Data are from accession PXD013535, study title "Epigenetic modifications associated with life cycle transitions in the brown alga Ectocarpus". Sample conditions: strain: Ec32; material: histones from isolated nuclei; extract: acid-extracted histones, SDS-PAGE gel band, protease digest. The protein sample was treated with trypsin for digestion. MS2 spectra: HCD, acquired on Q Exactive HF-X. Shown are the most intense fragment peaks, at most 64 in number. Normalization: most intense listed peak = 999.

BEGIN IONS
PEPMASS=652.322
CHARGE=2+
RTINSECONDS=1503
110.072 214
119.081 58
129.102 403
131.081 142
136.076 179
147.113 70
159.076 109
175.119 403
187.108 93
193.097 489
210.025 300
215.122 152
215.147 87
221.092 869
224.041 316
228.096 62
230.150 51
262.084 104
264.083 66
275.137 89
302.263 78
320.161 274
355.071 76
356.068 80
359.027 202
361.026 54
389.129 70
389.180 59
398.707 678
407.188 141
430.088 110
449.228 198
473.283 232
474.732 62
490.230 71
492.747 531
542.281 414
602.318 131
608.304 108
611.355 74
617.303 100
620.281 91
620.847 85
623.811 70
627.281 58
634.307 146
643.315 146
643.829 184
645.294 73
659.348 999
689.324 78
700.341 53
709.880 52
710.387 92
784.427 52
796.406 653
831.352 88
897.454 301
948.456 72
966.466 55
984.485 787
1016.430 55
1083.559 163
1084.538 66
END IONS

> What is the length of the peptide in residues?
Residues: 12.

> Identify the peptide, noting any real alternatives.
{"GYVSTHGEGQIR": "99%"}

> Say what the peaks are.
| m/z | ion |
|---|---|
| 175.119 | y1 |
| 473.283 | y4 |
| 659.348 | y6 |
| 796.406 | y7 |
| 398.707 | y7++ |
| 897.454 | y8 |
| 449.228 | y8++ |
| 984.485 | y9 |
| 492.747 | y9++ |
| 1083.559 | y10 |
| 542.281 | y10++ |
| 623.811 | y11++ |
| 221.092 | b2 |
| 320.161 | b3 |
| 407.188 | b4 |
| 645.294 | b6 |
| 389.180 | b4-H2O |
| 490.230 | b5-H2O |
| 193.097 | a2 |
| 617.303 | a6 |
| 643.315 | precursor-H2O++ |
| 187.108 | int VS |
| 110.072 | imm(H) |
| 136.076 | imm(Y) |